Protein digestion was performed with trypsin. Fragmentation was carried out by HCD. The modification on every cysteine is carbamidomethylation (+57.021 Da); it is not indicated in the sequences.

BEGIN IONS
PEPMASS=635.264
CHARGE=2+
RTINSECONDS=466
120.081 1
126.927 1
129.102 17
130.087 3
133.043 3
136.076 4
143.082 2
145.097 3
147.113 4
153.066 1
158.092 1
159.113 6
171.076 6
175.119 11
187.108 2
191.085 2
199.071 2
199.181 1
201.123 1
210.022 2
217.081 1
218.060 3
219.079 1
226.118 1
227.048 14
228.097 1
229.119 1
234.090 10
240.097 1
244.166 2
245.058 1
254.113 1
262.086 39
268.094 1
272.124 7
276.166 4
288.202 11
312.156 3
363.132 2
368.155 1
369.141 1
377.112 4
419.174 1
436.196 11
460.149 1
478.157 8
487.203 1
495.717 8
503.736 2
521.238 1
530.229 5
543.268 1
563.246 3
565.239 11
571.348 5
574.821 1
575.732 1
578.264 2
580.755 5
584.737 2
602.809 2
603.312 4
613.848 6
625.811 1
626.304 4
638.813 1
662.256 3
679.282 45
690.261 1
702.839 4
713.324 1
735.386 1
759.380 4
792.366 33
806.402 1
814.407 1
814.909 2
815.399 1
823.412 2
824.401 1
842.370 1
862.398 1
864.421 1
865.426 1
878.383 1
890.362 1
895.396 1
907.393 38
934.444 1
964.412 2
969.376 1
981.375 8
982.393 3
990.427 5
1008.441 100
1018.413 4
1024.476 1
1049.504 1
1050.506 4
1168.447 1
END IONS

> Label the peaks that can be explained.
133.043 immonium C(cam); 158.092 y1-NH3+; 175.119 y1+; 199.071 int. TD-H2O; 201.123 int. DI-CO; 217.081 int. TD; 229.119 int. DI; 234.090 a2+; 262.086 b2+; 276.166 y2+; 363.132 b3+; 377.112 int. CTD; 419.174 y3-NH3+; 436.196 y3+; 460.149 b4-H2O+; 478.157 b4+; 495.717 y8-H2O++; 565.239 y4+; 575.732 y9-H2O++; 584.737 y9++; 662.256 y5-NH3+; 679.282 y5+; 792.366 y6+; 890.362 y7-NH3+; 907.393 y7+; 990.427 y8-H2O+; 1008.441 y8+

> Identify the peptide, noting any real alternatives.
TCTDINECTR
Assignment confidence: 0.99

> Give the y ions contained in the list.
y1, y2, y3, y4, y5, y6, y7, y8 and y9.

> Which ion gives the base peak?
The signal at m/z 1008.441 is annotated y8+: the last 8 residues (TDINECTR), charge 1+.

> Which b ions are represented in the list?
b2, b3 and b4.

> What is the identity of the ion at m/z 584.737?
m/z 584.737: y9++, the last 9 residues (CTDINECTR), charge 2+.